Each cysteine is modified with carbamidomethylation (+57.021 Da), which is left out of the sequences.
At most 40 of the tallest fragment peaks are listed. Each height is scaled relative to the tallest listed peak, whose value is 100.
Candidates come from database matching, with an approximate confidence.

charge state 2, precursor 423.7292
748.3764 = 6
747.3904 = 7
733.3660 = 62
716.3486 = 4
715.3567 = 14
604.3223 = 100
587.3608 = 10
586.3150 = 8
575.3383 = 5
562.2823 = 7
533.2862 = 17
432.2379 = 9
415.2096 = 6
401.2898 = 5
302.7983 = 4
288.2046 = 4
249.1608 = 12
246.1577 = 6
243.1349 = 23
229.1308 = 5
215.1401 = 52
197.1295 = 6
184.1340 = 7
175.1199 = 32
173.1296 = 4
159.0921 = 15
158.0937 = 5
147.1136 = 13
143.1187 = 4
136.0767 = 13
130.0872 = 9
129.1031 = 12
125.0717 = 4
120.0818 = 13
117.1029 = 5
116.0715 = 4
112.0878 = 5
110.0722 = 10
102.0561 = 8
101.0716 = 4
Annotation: 604.3223 is y5, 733.3660 is y6, 215.1401 is a2, 175.1199 is y1, 243.1349 is b2, 533.2862 is y4, 159.0921 is imm(W), 715.3567 is y6-18, 432.2379 is y3, 102.0561 is imm(E), 586.3150 is y5-18, 246.1577 is y2, 229.1308 is y2-17, 158.0937 is y1-17, 112.0878 is imm(R-17)
Candidate peptides:
1. IEATWAR, near certain, 99%
Molecular formula: C38H59N11O11; Explained intensity: 67%; Backbone bonds with an ion: 6 of 6; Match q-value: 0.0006; Measured neutral mass: 845.444 Da; Stretches of unproven order: none

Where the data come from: Species in the dataset: Mus musculus and Rattus norvegicus. The peptides come from proteins digested with trypsin. Frag. method: HCD.